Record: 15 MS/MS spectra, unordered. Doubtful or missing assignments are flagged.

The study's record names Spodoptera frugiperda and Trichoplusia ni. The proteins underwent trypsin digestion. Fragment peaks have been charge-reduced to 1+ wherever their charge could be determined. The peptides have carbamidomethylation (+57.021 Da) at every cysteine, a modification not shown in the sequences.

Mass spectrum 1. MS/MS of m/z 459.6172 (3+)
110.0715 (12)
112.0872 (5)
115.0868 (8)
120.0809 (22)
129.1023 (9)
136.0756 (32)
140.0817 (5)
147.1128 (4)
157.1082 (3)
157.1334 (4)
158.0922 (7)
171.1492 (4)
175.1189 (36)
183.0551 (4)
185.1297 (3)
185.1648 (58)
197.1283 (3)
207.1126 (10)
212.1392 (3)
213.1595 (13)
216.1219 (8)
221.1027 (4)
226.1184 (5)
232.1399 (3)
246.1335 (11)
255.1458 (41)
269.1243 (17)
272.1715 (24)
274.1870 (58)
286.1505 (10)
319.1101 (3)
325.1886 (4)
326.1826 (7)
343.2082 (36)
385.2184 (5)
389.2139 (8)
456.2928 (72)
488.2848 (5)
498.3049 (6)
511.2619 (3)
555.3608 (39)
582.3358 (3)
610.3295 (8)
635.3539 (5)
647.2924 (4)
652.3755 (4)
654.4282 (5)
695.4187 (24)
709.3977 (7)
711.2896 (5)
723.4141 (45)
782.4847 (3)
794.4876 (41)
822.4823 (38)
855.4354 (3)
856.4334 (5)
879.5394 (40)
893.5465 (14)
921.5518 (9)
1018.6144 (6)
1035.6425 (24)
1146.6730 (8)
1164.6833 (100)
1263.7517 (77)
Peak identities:
- y(1) +R, 175.1189
- y(2) +P, 272.1715
- y(3) +A, 343.2082
- y(4) +L, 456.2928
- y(5) +V, 555.3608
- y(6) +V, 654.4282
- y(8) +GA, 782.4847
- y(9) +P, 879.5394
- y(10) +R, 1035.6425
- y(11) +E, 1164.6833
- y(12) +V, 1263.7517
- b(2) +LV, 213.1595
- b(4) +ER, 498.3049
- b(6) +PG, 652.3755
- b(7) +A, 723.4141
- b(8) +V, 822.4823
- b(9) +V, 921.5518
- y(1)-18, 157.1082
- y(1)-17, 158.0922
- y(2)-17, 255.1458
- y(3)-17, 326.1826
- y(10)-17, 1018.6144
- y(11)-18, 1146.6730
- b(6)-17, 635.3539
- a(2), 185.1648
- a(7), 695.4187
- a(8), 794.4876
- int LA-28, 157.1334
- int LA, 185.1297
- int PGA, 226.1184
- int ER, 286.1505
- int PGAV, 325.1886
- int VER, 385.2184
- imm(R-17), 112.0872
Match: LVERPGAVVLAPR
Confidence: near certain
Precursor error: -0.1 ppm | Explained intensity: 74% | Measured neutral mass: 1375.830 Da | Order taken from the database: none

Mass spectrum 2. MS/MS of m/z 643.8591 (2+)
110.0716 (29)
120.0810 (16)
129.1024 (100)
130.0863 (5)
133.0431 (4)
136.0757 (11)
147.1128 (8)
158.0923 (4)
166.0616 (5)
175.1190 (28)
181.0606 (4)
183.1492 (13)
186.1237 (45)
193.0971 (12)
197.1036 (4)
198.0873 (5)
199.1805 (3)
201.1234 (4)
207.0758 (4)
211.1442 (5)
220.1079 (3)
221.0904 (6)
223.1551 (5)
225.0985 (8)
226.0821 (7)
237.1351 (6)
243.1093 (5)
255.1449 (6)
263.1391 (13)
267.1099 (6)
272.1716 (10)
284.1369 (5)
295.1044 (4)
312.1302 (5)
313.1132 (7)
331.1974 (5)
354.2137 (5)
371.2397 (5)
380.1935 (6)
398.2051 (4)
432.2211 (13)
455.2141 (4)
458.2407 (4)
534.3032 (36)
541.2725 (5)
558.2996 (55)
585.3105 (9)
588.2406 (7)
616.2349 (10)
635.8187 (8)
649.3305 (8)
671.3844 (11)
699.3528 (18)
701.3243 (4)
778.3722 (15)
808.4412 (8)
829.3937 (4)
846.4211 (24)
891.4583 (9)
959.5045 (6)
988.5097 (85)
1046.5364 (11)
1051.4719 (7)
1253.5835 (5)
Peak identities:
- y(1) +R, 175.1190
- y(3) +PV, 371.2397
- y(4) +Y, 534.3032
- y(5) +D, 649.3305
- y(6) +E, 778.3722
- y(7) +I, 891.4583
- y(8) +P, 988.5097
- y(1)-17, 158.0923
- y(3)-17, 354.2137
- int PIED, 455.2141
- imm(Y), 136.0757
Match: LGKPIEDYPVR
Confidence: near certain
Precursor error: +0.5 ppm | Explained intensity: 26% | Measured neutral mass: 1285.704 Da | Order taken from the database: L1-K3, P9-V10

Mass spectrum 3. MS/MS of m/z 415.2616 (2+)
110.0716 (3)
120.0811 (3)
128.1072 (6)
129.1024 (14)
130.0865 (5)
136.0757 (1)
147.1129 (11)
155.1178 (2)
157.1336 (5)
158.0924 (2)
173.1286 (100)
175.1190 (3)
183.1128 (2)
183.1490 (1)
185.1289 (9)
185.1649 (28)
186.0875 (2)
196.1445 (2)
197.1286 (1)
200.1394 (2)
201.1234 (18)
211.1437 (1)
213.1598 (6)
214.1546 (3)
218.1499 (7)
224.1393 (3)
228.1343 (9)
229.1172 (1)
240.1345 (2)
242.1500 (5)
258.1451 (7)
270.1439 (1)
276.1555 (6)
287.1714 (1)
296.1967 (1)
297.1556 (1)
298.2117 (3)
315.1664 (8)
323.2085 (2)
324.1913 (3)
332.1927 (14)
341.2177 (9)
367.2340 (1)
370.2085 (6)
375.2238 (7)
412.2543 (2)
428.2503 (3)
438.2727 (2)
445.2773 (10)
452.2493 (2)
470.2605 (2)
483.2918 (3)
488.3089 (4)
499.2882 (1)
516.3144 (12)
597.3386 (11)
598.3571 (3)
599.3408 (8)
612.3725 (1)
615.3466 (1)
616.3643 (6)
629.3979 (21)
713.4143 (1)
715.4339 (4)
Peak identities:
- y(1) +K, 147.1129
- y(2) +A, 218.1499
- y(3) +N, 332.1927
- y(4) +L, 445.2773
- y(5) +A, 516.3144
- y(6) +L, 629.3979
- b(2) +TV, 201.1234
- b(6), 612.3725
- y(1)-18, 129.1024
- y(1)-17, 130.0865
- y(2)-18, 200.1394
- y(3)-17, 315.1664
- y(4)-17, 428.2503
- y(5)-17, 499.2882
- b(2)-18, 183.1128
- b(3)-18, 296.1967
- b(4)-18, 367.2340
- a(2), 173.1286
- int LA-28, 157.1336
- int NA-28, 158.0924
- int LA, 185.1289
- int VL-28, 185.1649
- int NA, 186.0875
- int VL, 213.1598
- int LN, 228.1343
- int LAL, 298.2117
- int ALNA, 370.2085
- int LALN, 412.2543
Match: TVLALNAK
Confidence: near certain
Precursor error: +2.1 ppm | Explained intensity: 72% | Measured neutral mass: 828.509 Da | Order taken from the database: T1-V2

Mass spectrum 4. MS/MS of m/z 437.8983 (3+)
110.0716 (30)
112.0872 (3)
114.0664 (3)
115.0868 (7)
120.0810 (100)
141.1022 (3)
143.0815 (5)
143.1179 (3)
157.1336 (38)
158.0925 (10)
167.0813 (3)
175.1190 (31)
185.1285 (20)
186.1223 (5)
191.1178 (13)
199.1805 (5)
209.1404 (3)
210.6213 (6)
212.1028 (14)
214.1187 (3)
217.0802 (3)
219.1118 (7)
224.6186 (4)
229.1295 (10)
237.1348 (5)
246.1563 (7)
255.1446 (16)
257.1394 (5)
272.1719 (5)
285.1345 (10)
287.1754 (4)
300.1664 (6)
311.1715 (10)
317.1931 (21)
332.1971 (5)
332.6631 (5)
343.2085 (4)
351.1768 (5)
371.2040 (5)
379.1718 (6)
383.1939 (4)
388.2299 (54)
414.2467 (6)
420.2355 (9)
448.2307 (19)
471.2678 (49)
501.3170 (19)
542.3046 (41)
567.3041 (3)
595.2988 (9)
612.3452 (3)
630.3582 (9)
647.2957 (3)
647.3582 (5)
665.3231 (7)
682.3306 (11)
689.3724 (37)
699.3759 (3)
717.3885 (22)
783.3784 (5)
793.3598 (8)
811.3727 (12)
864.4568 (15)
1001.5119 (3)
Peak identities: none made
Match: no peptide assigned
Measured neutral mass: 1310.673 Da

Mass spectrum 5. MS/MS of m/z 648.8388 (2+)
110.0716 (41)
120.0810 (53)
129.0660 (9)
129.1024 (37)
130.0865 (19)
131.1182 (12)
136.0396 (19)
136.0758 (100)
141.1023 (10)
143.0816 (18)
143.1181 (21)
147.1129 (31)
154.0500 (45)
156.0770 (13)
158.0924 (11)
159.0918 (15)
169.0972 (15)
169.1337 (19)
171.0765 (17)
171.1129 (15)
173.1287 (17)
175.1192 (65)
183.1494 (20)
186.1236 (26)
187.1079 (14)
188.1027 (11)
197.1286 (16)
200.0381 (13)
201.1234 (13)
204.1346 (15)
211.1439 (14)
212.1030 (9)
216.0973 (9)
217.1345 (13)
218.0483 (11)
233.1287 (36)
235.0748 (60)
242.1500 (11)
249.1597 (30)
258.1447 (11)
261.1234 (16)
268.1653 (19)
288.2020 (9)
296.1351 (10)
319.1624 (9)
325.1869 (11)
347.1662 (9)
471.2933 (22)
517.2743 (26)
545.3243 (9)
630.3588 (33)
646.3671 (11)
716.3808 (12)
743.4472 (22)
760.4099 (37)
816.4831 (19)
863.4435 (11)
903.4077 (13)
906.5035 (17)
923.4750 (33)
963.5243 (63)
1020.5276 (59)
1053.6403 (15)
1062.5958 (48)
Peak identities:
- y(1) +R, 175.1192
- y(2) +L, 288.2020
- y(4) +AW, 545.3243
- y(5) +T, 646.3671
- y(6) +N, 760.4099
- y(7) +Y, 923.4750
- y(8) +P, 1020.5276
- y(1)-17, 158.0924
- a(2), 249.1597
- imm(Y), 136.0758
- imm(W), 159.0918
Match: LYPYNTAWLR
Confidence: near certain
Precursor error: -2.5 ppm | Explained intensity: 26% | Measured neutral mass: 1295.663 Da | Order taken from the database: L1-Y2, A7-W8

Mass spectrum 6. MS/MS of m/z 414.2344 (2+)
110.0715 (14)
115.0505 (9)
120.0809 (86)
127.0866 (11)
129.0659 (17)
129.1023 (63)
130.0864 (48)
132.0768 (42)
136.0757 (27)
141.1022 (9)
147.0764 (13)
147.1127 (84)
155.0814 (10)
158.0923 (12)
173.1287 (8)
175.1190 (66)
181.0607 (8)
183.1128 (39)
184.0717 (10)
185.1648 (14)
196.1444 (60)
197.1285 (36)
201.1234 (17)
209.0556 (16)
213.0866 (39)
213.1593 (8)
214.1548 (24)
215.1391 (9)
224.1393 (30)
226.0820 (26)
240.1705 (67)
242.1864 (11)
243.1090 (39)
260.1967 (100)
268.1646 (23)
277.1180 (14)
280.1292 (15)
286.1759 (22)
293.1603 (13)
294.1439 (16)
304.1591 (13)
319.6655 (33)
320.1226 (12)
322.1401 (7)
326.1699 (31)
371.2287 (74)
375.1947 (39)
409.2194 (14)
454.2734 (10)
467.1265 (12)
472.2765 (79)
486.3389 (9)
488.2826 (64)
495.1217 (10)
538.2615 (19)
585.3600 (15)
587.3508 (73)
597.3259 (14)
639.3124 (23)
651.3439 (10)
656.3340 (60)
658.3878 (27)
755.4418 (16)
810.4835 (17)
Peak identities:
- y(1) +K, 147.1127
- y(2) +L, 260.1967
- y(4) +PD, 472.2765
- y(5) +I, 585.3600
- b(2) +NQ, 243.1090
- y(1)-18, 129.1023
- y(1)-17, 130.0864
- y(2)-18, 242.1864
- b(2)-17, 226.0820
- int IPD, 326.1699
Match: NQIPDLK
Confidence: likely
Measured neutral mass: 826.454 Da

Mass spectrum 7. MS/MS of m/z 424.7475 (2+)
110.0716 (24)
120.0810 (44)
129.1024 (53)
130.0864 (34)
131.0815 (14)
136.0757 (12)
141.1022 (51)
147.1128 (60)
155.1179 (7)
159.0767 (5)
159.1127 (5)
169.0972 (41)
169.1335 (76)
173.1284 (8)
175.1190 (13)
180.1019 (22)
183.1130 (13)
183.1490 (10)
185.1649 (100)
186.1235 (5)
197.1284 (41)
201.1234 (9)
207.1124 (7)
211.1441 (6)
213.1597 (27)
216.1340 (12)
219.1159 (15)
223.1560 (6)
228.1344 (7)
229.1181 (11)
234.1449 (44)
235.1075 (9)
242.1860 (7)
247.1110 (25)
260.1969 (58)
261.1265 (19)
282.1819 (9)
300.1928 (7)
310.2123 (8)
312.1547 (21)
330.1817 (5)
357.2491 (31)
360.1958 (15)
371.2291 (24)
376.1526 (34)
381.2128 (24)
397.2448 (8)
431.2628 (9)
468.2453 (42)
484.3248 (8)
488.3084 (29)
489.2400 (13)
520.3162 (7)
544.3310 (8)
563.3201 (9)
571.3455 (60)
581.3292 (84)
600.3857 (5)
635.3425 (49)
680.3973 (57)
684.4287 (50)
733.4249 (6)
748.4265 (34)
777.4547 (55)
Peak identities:
- y(1) +K, 147.1128
- y(2) +S, 234.1449
- y(3) +F, 381.2128
- y(4) +S, 468.2453
- y(5) +L, 581.3292
- y(6) +V, 680.3973
- y(7) +P, 777.4547
- b(2) +AP, 169.0972
- y(1)-18, 129.1024
- y(1)-17, 130.0864
- y(2)-18, 216.1340
- y(5)-18, 563.3201
- a(2), 141.1022
- int VLS-18, 282.1819
- int VLS, 300.1928
- int PVL, 310.2123
- int PVLS, 397.2448
- imm(F), 120.0810
Match: APVLSFSK
Confidence: near certain
Precursor error: +0.1 ppm | Explained intensity: 40% | Measured neutral mass: 847.480 Da | Order taken from the database: none

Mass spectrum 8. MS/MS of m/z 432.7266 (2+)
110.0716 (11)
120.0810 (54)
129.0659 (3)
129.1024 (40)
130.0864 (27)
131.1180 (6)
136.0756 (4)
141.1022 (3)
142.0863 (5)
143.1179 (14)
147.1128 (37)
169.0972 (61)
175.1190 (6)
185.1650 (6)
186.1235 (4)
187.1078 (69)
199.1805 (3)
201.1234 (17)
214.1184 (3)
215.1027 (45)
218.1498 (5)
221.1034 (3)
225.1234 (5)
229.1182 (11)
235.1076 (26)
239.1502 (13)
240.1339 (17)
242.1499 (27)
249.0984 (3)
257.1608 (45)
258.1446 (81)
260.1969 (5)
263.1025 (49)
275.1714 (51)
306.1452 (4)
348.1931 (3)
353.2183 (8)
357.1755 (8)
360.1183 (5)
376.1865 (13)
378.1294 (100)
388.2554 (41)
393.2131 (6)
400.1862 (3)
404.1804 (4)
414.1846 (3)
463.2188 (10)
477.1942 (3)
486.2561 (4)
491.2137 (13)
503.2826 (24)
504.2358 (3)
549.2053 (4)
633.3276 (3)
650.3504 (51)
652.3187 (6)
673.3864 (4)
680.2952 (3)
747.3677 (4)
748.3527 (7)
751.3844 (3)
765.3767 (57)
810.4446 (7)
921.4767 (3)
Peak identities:
- y(1) +K, 147.1128
- y(2) +Q, 275.1714
- y(3) +I, 388.2554
- y(4) +D, 503.2826
- y(5) +F, 650.3504
- y(6) +D, 765.3767
- b(2) +VD, 215.1027
- b(4) +FD, 477.1942
- y(1)-18, 129.1024
- y(1)-17, 130.0864
- y(2)-18, 257.1608
- y(2)-17, 258.1446
- y(4)-17, 486.2561
- y(5)-17, 633.3276
- y(6)-18, 747.3677
- y(6)-17, 748.3527
- a(2), 187.1078
- int DI-28, 201.1234
- int DI, 229.1182
- int DF-28, 235.1076
- int IQ, 242.1499
- int DF, 263.1025
- int DIQ, 357.1755
- int FDI, 376.1865
- int DFD, 378.1294
- int DFDI, 491.2137
- imm(F), 120.0810
Match: VDFDIQK
Confidence: very likely
Precursor error: -0.3 ppm | Explained intensity: 78% | Measured neutral mass: 863.439 Da | Order taken from the database: none

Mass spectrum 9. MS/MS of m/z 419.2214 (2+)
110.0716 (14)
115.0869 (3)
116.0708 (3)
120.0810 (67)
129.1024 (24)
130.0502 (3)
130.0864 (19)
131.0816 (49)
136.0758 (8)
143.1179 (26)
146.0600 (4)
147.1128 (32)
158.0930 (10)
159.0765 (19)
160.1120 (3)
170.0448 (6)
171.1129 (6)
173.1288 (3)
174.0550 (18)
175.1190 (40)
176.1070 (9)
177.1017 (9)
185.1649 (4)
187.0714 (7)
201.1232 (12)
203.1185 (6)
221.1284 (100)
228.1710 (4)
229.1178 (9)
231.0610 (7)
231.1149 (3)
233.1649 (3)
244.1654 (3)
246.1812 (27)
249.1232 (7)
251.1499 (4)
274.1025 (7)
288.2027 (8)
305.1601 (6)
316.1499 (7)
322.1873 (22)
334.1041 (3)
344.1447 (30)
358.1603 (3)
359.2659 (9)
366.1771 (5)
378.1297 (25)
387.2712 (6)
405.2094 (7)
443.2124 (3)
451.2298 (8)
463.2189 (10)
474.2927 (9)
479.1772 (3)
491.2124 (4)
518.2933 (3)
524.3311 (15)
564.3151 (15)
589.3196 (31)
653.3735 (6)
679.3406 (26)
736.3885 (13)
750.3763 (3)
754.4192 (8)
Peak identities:
- y(1) +K, 147.1128
- y(2) +V, 246.1812
- y(3) +I, 359.2659
- y(4) +D, 474.2927
- y(5) +D, 589.3196
- y(6) +F, 736.3885
- b(2) +TF, 249.1232
- b(4) +DD, 479.1772
- y(1)-18, 129.1024
- y(1)-17, 130.0864
- y(2)-18, 228.1710
- b(2)-18, 231.1149
- a(2), 221.1284
- int DDI, 344.1447
- int FDD, 378.1297
- int DDIV, 443.2124
- int FDDI, 491.2124
- imm(F), 120.0810
Match: TFDDIVK
Confidence: very likely
Precursor error: +0.3 ppm | Explained intensity: 48% | Measured neutral mass: 836.428 Da | Order taken from the database: none

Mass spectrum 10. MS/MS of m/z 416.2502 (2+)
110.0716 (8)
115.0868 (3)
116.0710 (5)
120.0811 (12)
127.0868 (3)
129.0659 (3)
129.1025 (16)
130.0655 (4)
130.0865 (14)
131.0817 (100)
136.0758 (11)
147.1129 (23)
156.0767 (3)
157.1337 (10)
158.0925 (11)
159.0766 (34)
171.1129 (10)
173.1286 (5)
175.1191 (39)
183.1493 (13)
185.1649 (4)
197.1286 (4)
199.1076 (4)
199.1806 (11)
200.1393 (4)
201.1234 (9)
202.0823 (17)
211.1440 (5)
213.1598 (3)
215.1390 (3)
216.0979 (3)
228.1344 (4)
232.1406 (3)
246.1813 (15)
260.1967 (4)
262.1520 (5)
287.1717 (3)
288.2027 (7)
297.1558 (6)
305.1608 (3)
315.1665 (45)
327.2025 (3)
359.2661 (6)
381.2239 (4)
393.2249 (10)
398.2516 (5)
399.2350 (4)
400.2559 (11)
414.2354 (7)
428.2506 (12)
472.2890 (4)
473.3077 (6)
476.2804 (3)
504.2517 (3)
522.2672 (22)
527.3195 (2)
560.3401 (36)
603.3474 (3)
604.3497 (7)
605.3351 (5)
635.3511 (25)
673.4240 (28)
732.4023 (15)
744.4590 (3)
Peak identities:
- y(1) +K, 147.1129
- y(2) +V, 246.1813
- y(3) +L, 359.2661
- y(4) +N, 473.3077
- y(5) +S, 560.3401
- y(6) +L, 673.4240
- y(7) +A, 744.4590
- b(2) +SA, 159.0766
- y(1)-18, 129.1025
- y(1)-17, 130.0865
- a(2), 131.0817
- int LSN-18, 297.1558
- int LSN, 315.1665
- int NLV, 327.2025
- int SNLV, 414.2354
- int LSNL, 428.2506
Match: SALSNLVK
Confidence: near certain
Precursor error: -0.4 ppm | Explained intensity: 50% | Measured neutral mass: 830.486 Da | Order taken from the database: none

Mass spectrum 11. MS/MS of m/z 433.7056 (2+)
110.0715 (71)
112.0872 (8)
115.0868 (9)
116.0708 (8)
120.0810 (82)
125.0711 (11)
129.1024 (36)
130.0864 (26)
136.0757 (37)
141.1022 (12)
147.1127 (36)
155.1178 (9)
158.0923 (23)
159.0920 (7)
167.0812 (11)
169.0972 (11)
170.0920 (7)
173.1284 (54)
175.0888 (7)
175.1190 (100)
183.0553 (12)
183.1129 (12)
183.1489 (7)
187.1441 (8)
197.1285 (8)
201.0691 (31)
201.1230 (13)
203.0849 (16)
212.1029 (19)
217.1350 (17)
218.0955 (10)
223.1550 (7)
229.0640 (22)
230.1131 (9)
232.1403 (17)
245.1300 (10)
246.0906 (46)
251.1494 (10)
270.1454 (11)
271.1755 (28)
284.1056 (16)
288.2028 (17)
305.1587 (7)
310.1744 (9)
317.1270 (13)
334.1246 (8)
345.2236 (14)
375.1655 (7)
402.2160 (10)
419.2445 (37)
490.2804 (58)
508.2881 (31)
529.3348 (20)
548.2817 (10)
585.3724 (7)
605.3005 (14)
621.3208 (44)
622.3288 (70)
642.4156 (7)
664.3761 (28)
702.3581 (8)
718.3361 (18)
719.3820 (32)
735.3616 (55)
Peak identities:
- y(1) +R, 175.1190
- y(2) +L, 288.2028
- y(3) +M, 419.2445
- y(4) +A, 490.2804
- y(5) +M, 621.3208
- y(6) +N, 735.3616
- b(2) +MN, 246.0906
- y(1)-17, 158.0923
- y(2)-17, 271.1755
- y(3)-17, 402.2160
- y(6)-17, 718.3361
- b(2)-17, 229.0640
- a(2), 218.0955
- int NMA, 317.1270
- int MAM, 334.1246
- imm(R-17), 112.0872
Match: MNMAMLR
Confidence: near certain
Precursor error: -0.7 ppm | Explained intensity: 35% | Measured neutral mass: 865.397 Da | Order taken from the database: none

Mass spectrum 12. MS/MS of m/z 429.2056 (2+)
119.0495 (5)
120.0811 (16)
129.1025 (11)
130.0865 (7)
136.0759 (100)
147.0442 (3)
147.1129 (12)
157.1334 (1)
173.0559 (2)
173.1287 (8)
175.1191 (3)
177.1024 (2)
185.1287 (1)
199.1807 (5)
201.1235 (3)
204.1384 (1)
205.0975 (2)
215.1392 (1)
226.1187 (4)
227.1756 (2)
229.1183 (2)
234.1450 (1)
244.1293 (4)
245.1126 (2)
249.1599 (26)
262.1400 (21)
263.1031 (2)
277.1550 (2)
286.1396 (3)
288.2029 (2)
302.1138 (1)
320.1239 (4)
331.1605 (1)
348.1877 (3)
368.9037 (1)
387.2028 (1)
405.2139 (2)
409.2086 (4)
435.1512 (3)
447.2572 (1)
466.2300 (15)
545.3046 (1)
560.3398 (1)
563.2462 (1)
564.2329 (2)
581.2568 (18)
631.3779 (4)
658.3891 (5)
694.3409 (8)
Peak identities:
- y(1) +K, 147.1129
- y(2) +D, 262.1400
- y(3) +F, 409.2086
- y(4) +G, 466.2300
- y(5) +D, 581.2568
- y(6) +L, 694.3409
- b(2) +YL, 277.1550
- y(1)-18, 129.1025
- y(1)-17, 130.0865
- y(2)-18, 244.1293
- y(2)-17, 245.1126
- y(5)-18, 563.2462
- y(5)-17, 564.2329
- a(2), 249.1599
- int DG, 173.0559
- int GF-28, 177.1024
- int LD-28, 201.1235
- int GF, 205.0975
- int LD, 229.1183
- int FD, 263.1031
- int LDG, 286.1396
- int DGF, 320.1239
- int DGFD, 435.1512
- imm(F), 120.0811
- imm(Y), 136.0759
Match: YLDGFDK
Confidence: very likely
Precursor error: -0.0 ppm | Explained intensity: 82% | Measured neutral mass: 856.397 Da | Order taken from the database: none

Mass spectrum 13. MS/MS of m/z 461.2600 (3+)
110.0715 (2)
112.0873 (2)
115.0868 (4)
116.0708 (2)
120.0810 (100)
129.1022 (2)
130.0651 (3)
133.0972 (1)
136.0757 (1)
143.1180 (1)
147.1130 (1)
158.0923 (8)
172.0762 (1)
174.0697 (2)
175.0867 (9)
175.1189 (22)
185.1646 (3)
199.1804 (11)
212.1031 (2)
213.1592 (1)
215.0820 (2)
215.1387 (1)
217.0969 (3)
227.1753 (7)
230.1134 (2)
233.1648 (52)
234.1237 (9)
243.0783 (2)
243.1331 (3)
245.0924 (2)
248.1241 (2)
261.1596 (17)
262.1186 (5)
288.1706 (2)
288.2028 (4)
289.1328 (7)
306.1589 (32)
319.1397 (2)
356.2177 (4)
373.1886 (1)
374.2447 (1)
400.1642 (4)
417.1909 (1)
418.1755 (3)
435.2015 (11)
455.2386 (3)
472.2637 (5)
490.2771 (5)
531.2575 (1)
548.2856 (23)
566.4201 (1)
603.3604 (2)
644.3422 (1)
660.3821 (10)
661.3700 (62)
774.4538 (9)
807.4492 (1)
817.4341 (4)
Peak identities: none made
Match: none found
Measured neutral mass: 1380.758 Da

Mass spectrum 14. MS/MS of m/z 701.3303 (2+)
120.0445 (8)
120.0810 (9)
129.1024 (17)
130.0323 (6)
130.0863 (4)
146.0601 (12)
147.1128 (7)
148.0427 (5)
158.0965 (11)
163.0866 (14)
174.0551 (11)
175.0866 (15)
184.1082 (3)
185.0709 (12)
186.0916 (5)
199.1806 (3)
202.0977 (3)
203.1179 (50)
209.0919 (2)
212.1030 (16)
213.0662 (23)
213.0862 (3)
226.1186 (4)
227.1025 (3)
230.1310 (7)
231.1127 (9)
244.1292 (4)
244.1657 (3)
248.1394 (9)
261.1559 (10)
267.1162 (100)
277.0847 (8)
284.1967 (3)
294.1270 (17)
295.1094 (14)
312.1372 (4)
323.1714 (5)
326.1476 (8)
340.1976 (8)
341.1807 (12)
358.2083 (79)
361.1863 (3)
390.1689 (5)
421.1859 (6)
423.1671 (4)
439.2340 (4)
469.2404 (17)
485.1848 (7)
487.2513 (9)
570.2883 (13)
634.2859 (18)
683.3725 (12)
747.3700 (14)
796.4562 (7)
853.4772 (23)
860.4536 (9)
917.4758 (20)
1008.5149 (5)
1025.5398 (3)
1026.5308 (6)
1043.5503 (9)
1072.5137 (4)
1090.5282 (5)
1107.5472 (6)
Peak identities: none made
Match: none found
Measured neutral mass: 1400.646 Da

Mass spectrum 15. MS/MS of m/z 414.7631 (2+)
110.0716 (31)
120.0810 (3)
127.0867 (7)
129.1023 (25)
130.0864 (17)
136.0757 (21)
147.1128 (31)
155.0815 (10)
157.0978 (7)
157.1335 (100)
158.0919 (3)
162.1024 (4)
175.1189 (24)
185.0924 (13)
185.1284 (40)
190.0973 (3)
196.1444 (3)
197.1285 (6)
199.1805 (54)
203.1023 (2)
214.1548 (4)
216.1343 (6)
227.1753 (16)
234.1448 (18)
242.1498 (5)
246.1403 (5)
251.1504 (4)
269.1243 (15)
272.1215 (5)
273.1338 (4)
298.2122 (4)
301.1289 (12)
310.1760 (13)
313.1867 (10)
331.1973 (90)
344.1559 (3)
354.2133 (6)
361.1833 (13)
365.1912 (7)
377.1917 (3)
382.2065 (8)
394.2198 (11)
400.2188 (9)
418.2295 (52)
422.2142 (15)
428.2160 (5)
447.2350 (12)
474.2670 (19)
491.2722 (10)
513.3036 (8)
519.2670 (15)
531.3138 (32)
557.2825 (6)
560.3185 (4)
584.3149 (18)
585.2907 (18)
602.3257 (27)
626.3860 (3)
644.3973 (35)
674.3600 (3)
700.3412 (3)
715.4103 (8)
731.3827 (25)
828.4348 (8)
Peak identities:
- y(1) +K, 147.1128
- y(2) +S, 234.1448
- y(3) +P, 331.1973
- y(4) +S, 418.2295
- y(5) +L, 531.3138
- y(6) +I, 644.3973
- b(2) +AL, 185.1284
- b(3) +I, 298.2122
- y(1)-18, 129.1023
- y(1)-17, 130.0864
- y(2)-18, 216.1343
- y(3)-18, 313.1867
- y(4)-18, 400.2188
- y(5)-18, 513.3036
- y(6)-18, 626.3860
- a(2), 157.1335
- int SP-28, 157.0978
- int SP, 185.0924
- int LI-28, 199.1805
- int LI, 227.1753
- int SPS, 272.1215
Match: ALILSPSK
Confidence: toss-up
Next best: AILISPSK, toss-up
Measured neutral mass: 827.512 Da